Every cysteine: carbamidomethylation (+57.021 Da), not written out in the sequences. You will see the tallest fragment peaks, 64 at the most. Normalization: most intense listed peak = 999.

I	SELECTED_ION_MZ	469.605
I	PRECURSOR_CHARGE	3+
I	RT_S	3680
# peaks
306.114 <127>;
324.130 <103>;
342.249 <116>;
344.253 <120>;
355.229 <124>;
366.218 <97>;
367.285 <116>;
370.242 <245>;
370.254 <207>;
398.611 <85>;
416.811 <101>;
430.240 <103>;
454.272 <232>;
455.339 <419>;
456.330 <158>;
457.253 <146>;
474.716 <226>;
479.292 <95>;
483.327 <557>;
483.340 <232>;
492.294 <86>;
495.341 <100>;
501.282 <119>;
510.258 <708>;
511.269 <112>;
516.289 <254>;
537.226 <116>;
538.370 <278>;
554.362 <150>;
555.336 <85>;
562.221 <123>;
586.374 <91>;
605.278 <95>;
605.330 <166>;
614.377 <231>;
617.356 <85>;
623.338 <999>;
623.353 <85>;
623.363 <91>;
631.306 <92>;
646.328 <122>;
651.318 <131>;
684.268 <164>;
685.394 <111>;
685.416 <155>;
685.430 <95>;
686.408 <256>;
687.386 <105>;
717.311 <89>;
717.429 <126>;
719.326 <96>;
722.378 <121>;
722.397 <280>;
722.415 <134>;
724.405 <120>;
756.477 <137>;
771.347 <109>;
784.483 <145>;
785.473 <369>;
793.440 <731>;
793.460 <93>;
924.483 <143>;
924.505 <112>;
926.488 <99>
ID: KGAIIMAVLSEFK
Confidence: 99%
Alternatives: none close
Modifications: none
Monoisotopic mass: 1405.8003 Da
Taxon: Candidatus Lokiarchaeum
Measured neutral mass: 1405.793 Da
Explained peaks:
623.34 → y5
793.44 → y7
510.26 → y4
483.33 → b5
370.24 → b4
614.38 → b6
605.33 → y5-H2O
685.42 → b7
784.48 → b8
924.48 → y8
756.48 → a8
722.42 → y6
342.25 → a4
586.37 → a6

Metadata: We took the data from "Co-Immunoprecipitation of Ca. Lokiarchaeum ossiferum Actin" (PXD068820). In terms of species, the sample is from Candidatus Lokiarchaeum ossiferum. Experimental condition: material: formaldehyde-crosslinked cell lysate; treatment: IgG beads (control); extract: immunoprecipitation, on-bead digest. Proteolytic enzyme: trypsin. MS/MS acquired on timsTOF HT.